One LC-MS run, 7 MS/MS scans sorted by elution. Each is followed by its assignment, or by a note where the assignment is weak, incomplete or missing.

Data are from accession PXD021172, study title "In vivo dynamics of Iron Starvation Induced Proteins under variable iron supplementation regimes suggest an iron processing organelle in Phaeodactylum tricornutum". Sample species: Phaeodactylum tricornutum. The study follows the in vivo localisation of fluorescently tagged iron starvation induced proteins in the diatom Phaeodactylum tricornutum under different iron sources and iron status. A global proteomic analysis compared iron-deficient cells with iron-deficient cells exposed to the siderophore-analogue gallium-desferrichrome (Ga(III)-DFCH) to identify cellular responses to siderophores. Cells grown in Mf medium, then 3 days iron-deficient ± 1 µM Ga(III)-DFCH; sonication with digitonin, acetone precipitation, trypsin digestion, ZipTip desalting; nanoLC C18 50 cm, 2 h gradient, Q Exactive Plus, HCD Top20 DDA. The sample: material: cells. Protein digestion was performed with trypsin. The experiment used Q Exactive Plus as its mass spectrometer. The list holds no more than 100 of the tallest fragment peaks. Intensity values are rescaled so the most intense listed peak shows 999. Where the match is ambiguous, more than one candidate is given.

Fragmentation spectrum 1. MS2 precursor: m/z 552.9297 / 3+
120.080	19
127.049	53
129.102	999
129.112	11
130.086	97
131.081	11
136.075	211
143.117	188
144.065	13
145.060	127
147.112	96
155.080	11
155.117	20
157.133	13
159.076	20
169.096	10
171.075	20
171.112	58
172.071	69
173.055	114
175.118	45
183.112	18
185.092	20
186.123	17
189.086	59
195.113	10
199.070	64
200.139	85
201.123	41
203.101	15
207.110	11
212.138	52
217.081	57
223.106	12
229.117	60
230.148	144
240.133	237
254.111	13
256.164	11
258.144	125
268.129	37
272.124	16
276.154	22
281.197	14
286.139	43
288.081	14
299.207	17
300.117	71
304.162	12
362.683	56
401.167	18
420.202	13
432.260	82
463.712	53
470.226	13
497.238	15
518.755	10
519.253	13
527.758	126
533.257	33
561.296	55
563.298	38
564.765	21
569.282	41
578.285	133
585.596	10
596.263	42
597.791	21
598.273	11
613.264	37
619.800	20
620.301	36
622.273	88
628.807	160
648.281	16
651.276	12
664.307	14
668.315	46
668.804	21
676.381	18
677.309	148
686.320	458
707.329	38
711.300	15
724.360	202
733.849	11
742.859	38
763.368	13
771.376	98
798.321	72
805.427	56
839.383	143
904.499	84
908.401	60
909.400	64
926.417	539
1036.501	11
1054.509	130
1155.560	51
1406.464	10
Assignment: N[Deamidated]GIDTTKSDYEREK
Confidence: 99%
Runners-up: none
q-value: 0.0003; Observed mass: 1655.767 Da
Peak labels: y1 147.112; y2 276.154; y3 432.260; y4 561.296; y5 724.360; y5++ 362.683; y6 839.383; y6++ 420.202; y7 926.417; y7++ 463.712; y8 1054.509; y8++ 527.758; y9 1155.560; y9++ 578.285; y10++ 628.807; y11++ 686.320; y12++ 742.859; y13++ 771.376; b2 173.055; b3 286.139; b4 401.167; b11++ 613.264; y1-H2O 129.102; y1-NH3 130.086; y5-NH3 707.329; y7-H2O 908.401; y7-NH3 909.400; y8-H2O 1036.501; y8-H2O++ 518.755; y8-NH3++ 519.253; y9-H2O++ 569.282; y10-H2O++ 619.800; y10-NH3++ 620.301; y11-H2O++ 677.309; y12-H2O++ 733.849; b3-H2O 268.129; a2 145.060; a3 258.144; int GI-CO 143.117; int GI 171.112; int TT-H2O 185.092; int DT-CO 189.086; int DT-H2O 199.070; int ID-CO 201.123; int TT 203.101; int TK-H2O 212.138; int DT 217.081; int ID 229.117; int TK 230.148; R immonium 129.112; Y immonium 136.075

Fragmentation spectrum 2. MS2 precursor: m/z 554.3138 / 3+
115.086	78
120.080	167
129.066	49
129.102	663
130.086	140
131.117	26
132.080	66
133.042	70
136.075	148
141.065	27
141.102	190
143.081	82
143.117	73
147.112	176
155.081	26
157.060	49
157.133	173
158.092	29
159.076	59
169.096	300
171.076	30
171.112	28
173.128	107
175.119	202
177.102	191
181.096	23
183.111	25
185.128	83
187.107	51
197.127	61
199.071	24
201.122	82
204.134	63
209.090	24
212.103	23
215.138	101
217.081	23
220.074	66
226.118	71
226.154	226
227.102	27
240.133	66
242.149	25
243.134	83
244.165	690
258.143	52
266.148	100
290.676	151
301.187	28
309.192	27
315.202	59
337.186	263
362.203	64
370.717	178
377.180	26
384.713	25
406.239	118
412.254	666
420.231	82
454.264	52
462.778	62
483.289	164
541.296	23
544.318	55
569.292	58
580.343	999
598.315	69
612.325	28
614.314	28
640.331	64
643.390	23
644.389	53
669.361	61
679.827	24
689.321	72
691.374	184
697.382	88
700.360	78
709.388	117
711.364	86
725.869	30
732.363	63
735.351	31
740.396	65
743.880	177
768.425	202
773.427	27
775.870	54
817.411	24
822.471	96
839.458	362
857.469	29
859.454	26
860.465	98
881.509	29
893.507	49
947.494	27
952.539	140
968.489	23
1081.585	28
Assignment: unidentified
Observed mass: 1659.920 Da

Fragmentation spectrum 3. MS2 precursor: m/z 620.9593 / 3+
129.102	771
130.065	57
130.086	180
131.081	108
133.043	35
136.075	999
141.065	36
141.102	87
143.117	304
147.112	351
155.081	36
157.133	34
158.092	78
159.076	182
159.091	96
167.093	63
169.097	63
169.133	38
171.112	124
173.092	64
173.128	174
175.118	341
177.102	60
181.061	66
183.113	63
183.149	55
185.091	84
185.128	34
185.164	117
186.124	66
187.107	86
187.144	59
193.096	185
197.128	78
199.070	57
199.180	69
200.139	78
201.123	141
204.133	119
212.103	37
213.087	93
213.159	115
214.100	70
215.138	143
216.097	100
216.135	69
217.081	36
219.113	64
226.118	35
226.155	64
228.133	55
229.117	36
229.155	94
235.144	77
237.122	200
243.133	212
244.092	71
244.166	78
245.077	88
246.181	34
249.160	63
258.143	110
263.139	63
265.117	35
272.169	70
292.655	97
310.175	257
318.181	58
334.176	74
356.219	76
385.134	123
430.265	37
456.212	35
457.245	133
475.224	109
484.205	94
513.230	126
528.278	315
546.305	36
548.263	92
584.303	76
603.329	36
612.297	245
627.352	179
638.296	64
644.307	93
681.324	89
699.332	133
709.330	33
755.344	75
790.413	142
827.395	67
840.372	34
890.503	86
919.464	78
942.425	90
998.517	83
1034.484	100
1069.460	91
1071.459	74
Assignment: [Carbamidomethyl]-KPDDVSQDEYVAFYK
Confidence: 45%
Runners-up: KPDD[Carbamidomethyl]VSQDEYVAFYK [15%]; KPD[Carbamidomethyl]DVSQDEYVAFYK [15%]
The fragments leave the site open.
Observed mass: 1859.856 Da
Peak labels under the best match: y1 147.112; y2 310.175; y3 457.245; y4 528.278; y5 627.352; y6 790.413; y7 919.464; y8 1034.484; b1 186.124; b4 513.230; b5 612.297; b6 699.332; b7 827.395; b8 942.425; b9 1071.459; y1-H2O 129.102; y1-NH3 130.086; b6-H2O 681.324; a5 584.303; int VAF 318.181; int YVA 334.176; Y immonium 136.075

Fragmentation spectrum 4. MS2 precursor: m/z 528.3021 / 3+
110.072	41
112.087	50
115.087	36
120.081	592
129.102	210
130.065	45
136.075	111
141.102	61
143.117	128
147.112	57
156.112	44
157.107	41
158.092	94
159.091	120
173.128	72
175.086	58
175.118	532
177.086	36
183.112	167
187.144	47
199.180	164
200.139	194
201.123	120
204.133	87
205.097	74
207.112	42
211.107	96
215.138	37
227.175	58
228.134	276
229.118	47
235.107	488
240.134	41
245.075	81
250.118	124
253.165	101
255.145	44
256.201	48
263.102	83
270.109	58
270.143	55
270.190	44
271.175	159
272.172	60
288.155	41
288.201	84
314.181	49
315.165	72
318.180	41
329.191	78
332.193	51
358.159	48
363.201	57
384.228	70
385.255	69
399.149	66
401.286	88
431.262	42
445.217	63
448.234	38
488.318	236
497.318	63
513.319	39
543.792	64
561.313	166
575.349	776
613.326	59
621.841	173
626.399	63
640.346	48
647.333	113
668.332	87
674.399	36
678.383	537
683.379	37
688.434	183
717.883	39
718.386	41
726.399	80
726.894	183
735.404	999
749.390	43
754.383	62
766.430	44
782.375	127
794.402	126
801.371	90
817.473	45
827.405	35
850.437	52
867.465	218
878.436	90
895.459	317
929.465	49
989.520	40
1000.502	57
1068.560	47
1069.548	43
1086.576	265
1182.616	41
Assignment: INIRPD[Carbamidomethyl]EISSIIR
Confidence: 90%
Runners-up: none
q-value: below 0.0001; Observed mass: 1581.884 Da
Peak labels: y1 175.118; y2 288.201; y3 401.286; y4 488.318; y5 575.349; y6 688.434; y7 817.473; y8 989.520; y9 1086.576; y9++ 543.792; y10++ 621.841; y11++ 678.383; y12++ 735.404; b2 228.134; b4 497.318; b7 895.459; b7++ 448.234; b10 1182.616; y1-H2O 157.107; y1-NH3 158.092; y2-H2O 270.190; y2-NH3 271.175; y9-H2O 1068.560; y9-NH3 1069.548; y10-NH3++ 613.326; y12-H2O++ 726.399; y12-NH3++ 726.894; b2-NH3 211.107; b6-NH3 749.390; b7-NH3 878.436; a2 200.139; a7 867.465; int IS-CO 173.128; int IS-H2O 183.112; int II-CO 199.180; int IS 201.123; int II 227.175; int PD[Carbamidomethyl] 270.109; int ISS-H2O 270.143; int ISS 288.155; int PD[Carbamidomethyl]E 399.149; R-NH3 immonium 112.087

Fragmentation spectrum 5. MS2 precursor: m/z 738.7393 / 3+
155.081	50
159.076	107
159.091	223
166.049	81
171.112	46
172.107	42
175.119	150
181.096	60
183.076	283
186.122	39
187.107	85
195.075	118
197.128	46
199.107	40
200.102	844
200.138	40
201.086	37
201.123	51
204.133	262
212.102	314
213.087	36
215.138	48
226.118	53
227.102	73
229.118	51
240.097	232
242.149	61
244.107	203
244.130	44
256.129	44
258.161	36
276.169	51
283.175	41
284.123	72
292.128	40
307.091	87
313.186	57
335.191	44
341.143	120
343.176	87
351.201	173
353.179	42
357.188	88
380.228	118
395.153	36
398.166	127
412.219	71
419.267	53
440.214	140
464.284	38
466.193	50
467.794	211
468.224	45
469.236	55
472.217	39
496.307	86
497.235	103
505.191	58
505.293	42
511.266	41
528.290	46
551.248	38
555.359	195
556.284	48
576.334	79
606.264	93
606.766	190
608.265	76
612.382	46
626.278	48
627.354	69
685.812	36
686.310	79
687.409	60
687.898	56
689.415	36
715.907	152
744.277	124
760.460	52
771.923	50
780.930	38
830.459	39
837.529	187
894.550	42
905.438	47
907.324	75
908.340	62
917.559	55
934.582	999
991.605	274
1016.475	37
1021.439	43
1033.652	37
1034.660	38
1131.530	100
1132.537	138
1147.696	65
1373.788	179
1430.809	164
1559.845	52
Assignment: AQIGWVEPE[Carbamidomethyl]NVPPGKPGLLR
Confidence: 65%
Runners-up: AQIGWVE[Carbamidomethyl]PENVPPGKPGLLR [5%]
The fragments leave the site open.
Observed mass: 2213.196 Da
Peak labels under the best match: y1 175.119; y5 555.359; y8 837.529; y8++ 419.267; y9 934.582; y9++ 467.794; y10 1033.652; y11 1147.696; y13 1430.809; y13++ 715.907; y14 1559.845; b2 200.102; b3 313.186; b5 556.284; y9-NH3 917.559; y14-NH3++ 771.923; b2-NH3 183.076; b4-NH3 353.179; a2 172.107; a5 528.290; int PGK 283.175; int GWV 343.176; int VPPG 351.201; int IGW 357.188; int PPGK 380.228; int PE[Carbamidomethyl]N 398.166; int GWVE 472.217; int PE[Carbamidomethyl]NV 497.235; W immonium 159.091; y10 isotope 1034.660

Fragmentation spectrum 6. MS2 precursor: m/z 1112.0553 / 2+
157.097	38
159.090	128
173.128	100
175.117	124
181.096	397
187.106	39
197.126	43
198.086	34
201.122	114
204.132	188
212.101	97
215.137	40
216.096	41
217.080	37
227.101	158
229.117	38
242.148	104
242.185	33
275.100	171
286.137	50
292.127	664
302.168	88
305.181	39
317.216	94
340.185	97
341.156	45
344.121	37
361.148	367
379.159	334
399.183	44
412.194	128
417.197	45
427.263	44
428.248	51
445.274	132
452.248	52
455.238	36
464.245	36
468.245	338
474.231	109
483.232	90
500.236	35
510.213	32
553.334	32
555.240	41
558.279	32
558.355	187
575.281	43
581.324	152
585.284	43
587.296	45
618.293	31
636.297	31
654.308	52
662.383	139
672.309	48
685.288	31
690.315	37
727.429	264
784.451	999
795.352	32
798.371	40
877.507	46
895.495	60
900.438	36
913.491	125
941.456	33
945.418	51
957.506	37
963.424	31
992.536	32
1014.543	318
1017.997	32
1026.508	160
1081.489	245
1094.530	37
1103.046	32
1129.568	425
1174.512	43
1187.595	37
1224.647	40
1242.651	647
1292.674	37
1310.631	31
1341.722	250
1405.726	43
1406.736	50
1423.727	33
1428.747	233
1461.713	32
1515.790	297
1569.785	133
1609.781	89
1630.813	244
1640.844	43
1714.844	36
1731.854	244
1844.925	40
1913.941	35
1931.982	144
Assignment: no reliable match
Observed mass: 2222.096 Da

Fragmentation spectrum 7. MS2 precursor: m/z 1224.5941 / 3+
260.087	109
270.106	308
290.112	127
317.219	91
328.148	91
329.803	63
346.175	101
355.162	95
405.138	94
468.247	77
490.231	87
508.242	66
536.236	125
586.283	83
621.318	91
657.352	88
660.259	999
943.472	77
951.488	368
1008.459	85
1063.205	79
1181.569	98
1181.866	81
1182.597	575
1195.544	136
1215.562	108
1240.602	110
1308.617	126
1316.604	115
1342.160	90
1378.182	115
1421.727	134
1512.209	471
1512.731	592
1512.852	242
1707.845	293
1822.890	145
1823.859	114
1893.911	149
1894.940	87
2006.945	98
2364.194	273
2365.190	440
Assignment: LLDGSYPGDAGFDPLFLADSQALLEDYRD[Carbamidomethyl]AEIK
Confidence: 15%
Runners-up: LLDGSYPGDAGFDPLFLADSQALLEDYRDAE[Carbamidomethyl]IK [15%]
The fragments leave the site open.
Observed mass: 3670.760 Da
Peak labels under the best match: y7 951.488; y9 1195.544; y10 1308.617; y11 1421.727; y14 1707.845; y15 1822.890; y16 1893.911; y20 2364.194; y20++ 1182.597; y23++ 1342.160; y27++ 1512.209; b5-H2O 468.247; int DGS 260.087; int PGD 270.106; int PLFLAD 657.352; y20 isotope 2365.190